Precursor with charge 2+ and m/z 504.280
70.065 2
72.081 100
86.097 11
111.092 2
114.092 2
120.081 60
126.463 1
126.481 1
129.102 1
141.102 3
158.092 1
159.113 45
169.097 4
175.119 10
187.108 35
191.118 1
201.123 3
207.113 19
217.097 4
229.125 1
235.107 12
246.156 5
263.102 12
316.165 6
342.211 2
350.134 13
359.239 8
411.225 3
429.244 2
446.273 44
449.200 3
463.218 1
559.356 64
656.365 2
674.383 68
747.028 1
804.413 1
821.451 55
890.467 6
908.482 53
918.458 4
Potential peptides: {"VSFDLSLAR": "99%"}
Elemental formula: C45H74N12O14
Cleavages seen: 8 of 8
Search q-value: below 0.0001
Protein match: Histidine--tRNA ligase, mitochondrial (SMACR_05873, A0A8S8ZJA7)
Position in protein: 341-349
Taxon: Sordaria macrospora
Measured neutral mass: 1006.545 Da
Stretches of unproven order: none
Ion assignments: y1 at 175.119, y2 at 246.156, y3 at 359.239, y4 at 446.273, y5 at 559.356, y6 at 674.383, y7 at 821.451, y7^2 at 411.225, y8 at 908.482, b2 at 187.108, b4 at 449.200, y1-NH3 at 158.092, y3-NH3 at 342.211, y4-NH3 at 429.244, y8-H2O at 890.467, b2-H2O at 169.097, b3-H2O at 316.165, a2 at 159.113, int. LS at 201.123, int. SF-CO at 207.113, int. SF-H2O at 217.097, int. SF at 235.107, int. FD at 263.102, int. SFD at 350.134, int. SFDL at 463.218, immonium V at 72.081, immonium L/I at 86.097, immonium F at 120.081

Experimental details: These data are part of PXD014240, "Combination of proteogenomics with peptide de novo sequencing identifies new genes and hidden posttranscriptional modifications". The sample was obtained from Sordaria macrospora. The protein sample was treated with trypsin for digestion.